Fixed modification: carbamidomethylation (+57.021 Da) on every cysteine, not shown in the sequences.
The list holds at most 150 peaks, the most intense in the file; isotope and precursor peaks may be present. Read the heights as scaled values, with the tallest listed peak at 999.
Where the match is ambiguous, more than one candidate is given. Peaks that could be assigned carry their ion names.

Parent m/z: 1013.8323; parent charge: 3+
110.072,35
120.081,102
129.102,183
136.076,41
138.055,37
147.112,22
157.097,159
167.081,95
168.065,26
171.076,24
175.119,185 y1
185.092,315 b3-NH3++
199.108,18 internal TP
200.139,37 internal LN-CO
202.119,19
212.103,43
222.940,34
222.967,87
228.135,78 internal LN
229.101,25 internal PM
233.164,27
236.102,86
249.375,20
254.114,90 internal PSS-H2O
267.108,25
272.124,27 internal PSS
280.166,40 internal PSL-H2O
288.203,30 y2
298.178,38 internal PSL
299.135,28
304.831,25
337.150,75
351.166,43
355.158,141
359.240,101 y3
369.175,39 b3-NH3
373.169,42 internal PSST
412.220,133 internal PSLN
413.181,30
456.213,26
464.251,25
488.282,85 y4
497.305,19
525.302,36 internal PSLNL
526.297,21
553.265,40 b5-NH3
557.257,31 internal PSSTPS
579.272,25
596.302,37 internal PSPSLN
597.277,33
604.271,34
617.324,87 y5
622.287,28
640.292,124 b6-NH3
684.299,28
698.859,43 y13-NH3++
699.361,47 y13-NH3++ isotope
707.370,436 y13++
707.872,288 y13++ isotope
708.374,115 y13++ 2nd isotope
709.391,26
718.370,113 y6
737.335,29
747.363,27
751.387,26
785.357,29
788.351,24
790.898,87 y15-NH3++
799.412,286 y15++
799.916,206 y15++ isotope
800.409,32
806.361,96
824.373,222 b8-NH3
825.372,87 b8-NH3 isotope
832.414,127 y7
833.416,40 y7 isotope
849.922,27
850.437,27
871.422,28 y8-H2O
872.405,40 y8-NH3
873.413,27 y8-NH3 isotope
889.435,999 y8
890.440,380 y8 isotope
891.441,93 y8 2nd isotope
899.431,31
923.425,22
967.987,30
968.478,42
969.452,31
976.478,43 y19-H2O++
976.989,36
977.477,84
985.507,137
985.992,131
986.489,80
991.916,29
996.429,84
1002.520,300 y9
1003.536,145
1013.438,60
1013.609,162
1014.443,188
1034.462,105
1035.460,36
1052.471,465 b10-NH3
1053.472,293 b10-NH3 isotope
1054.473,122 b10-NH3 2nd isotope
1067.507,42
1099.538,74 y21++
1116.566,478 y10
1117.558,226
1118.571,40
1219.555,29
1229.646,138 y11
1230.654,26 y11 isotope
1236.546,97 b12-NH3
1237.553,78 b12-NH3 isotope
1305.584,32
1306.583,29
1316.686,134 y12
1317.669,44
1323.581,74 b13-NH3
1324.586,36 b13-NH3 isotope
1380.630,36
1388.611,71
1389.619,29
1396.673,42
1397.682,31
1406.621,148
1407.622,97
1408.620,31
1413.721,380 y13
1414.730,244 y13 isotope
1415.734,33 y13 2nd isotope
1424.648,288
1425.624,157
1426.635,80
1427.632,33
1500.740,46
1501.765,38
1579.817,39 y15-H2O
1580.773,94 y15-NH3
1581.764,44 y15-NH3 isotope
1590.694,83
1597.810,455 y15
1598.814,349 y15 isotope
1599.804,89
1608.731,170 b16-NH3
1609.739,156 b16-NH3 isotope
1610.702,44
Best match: QEKPSSPSPMPSSTPSPSLNLGNTEEAIR selected as M+1, probability 85%; else something unlisted, probability 15%
Modifications: none
Formula: C127H208N36O48S
Calculated mass: 3037.4662 Da
Intensity explained: 65%
Bond coverage: 15 of 28
Source protein: Caveolae-associated protein 2 (CAVIN2, O95810)
Location: 20-48
Organism: Homo sapiens
Observed mass: 3038.475 Da (M+1 peak)
Order not fixed by the main ion series: Q1-S8, P9-T14, P15-S16

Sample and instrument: Species sampled: Homo sapiens. Sample details: material: liver tissue; method: LC-MS/MS, Q Exactive HF. Protease: trypsin. The experiment used HCD for fragmentation.